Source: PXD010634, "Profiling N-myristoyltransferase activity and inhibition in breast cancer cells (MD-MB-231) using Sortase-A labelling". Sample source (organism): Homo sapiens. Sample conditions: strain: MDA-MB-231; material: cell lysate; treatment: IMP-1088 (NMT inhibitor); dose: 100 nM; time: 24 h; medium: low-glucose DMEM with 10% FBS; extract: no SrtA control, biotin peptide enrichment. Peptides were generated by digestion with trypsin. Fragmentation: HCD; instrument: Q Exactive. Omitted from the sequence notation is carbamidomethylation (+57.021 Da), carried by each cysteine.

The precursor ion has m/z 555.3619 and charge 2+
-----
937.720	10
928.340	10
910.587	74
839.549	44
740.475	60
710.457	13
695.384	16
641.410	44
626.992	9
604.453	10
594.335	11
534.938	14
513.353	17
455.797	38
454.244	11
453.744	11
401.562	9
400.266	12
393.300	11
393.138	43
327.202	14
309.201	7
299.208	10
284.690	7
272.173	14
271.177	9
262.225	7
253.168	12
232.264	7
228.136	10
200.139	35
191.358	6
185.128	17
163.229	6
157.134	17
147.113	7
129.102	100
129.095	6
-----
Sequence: AKAVVQLKPR (confidence 0.99)
Formula: C50H92N16O12
Calculated mass: 1108.7081 Da
Error: +1.1 ppm
Intensity explained: 53%
Bond coverage: 7 of 9
Protein: Plectin (PLEC, Q15149)
Position in protein: 925-934
Taxon: Homo sapiens
Observed mass: 1108.709 Da
Residues the ladder does not order: A1-K2, P9-R10
Peak identities:
-----
937.720	10 (?)
928.340	10 (?)
910.587	74 (y_8)
839.549	44 (y_7)
740.475	60 (y_6)
710.457	13 (b_7)
695.384	16 (?)
641.410	44 (y_5)
626.992	9 (?)
604.453	10 (?)
594.335	11 (?)
534.938	14 (?)
513.353	17 (y_4)
455.797	38 (y_8 2+)
454.244	11 (?)
453.744	11 (?)
401.562	9 (?)
400.266	12 (y_3)
393.300	11 (?)
393.138	43 (?)
327.202	14 (int VVQ)
309.201	7 (?)
299.208	10 (int KAV)
284.690	7 (?)
272.173	14 (y_2)
271.177	9 (b_3)
262.225	7 (?)
253.168	12 (b_3-H2O)
232.264	7 (?)
228.136	10 (int VQ)
200.139	35 (b_2)
191.358	6 (?)
185.128	17 (?)
163.229	6 (?)
157.134	17 (?)
147.113	7 (?)
129.102	100 (?)
129.095	6 (?)
-----